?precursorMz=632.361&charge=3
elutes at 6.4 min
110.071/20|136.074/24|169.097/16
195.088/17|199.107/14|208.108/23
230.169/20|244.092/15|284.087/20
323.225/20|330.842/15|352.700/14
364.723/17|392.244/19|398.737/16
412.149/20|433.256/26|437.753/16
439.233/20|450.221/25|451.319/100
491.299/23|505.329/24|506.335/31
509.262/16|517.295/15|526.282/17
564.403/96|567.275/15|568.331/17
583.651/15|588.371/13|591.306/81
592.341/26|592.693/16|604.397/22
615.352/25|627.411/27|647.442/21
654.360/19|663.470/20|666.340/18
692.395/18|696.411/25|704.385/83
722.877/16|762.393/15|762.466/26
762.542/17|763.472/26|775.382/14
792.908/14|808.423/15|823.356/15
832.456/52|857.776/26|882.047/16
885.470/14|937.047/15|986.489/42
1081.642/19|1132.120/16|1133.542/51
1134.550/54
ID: [+304.2071]-DGNIQEGDVVLK[+304.2071] (very strong)
Elemental formula: C70[13C]14H141N17[15N]4O27
Calculated mass: 1894.0657 Da
Intensity explained: 35%
Bond coverage: 7 of 11
From protein: Tight junction protein 1 (TJP1, Q07157)
Position in protein: 220-231
Observed mass: 1894.061 Da
Residues whose order the peaks leave open: D1-N3, E6-D8
Peak identities:
  392.244 a1
  451.319 y1
  564.403 y2
  591.306 b3
  663.470 y3
  704.385 b4
  762.542 y4
  832.456 b5
  1133.542 b8
  1134.550 b8 iso1

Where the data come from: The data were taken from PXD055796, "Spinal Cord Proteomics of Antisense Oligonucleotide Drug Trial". The sample under study is from Homo sapiens. Sample conditions: run type: fraction series; material: spinal cord tissue; extract: high-pH reversed-phase peptide fraction; fraction: 55. The proteins underwent trypsin digestion. Acquired on Orbitrap Astral with HCD.